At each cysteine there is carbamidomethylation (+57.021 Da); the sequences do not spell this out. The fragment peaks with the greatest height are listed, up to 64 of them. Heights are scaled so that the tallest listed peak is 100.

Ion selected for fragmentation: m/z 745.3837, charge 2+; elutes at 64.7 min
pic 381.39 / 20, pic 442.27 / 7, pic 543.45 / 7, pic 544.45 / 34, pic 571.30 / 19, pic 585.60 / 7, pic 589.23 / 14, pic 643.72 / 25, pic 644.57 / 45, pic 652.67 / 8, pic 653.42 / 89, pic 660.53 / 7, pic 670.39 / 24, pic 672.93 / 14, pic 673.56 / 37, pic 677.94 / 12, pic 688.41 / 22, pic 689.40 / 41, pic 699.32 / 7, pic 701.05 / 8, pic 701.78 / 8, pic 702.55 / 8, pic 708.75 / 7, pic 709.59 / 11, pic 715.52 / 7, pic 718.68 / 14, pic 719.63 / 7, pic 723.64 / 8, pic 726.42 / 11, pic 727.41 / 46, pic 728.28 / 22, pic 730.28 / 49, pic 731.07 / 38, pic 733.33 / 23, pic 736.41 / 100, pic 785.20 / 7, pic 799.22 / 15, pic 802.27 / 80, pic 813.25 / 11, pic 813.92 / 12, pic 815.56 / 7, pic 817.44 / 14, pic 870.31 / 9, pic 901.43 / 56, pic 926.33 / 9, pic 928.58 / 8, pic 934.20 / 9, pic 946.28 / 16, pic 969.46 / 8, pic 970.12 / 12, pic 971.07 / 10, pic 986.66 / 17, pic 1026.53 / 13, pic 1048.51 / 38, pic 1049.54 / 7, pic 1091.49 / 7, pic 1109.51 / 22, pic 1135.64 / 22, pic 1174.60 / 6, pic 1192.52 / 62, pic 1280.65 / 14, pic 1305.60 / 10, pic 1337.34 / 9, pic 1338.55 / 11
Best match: LALGSFVEEYNNK(+6)
Posterior probability: 99%
Runners-up: n/a
PTMs: a heavy SILAC label on K13
Calculated monoisotopic mass: 1488.7556 Da
Matched intensity: 54%
Backbone bonds with an ion: 9 of 12
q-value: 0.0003
Source protein: DDB1- and CUL4-associated factor 7 (Dcaf7, P61963)
Species: Mus musculus
Precursor neutral mass: 1488.753 Da
Labelled peaks: y3 381.39, b5 442.27, y4 544.45, b6-18 571.30, b6 589.23, y11^2 653.42, a7 660.53, b7-18 670.39, y5 673.56, b7 688.41, parent-18^2 736.41, y6-17 785.20, y6 802.27, b8 817.44, y7 901.43, b9-18 928.58, y8 1048.51, y8 13C 1049.54, b10-18 1091.49, b10 1109.51, y9 1135.64, y10-18 1174.60, y10 1192.52, y11 1305.60

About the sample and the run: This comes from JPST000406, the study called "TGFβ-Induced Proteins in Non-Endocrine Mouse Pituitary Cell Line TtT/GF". Sample species: Mus musculus. Sample details: strain: TtT/GF; material: cultured cells; silac mix: vehicle (light) and SB431542 TGFβ receptor I inhibitor (heavy); fraction: fraction 4. Proteolysis was carried out with trypsin. Run on LTQ Orbitrap. Expect fragment mass errors of up to 0.5 m/z.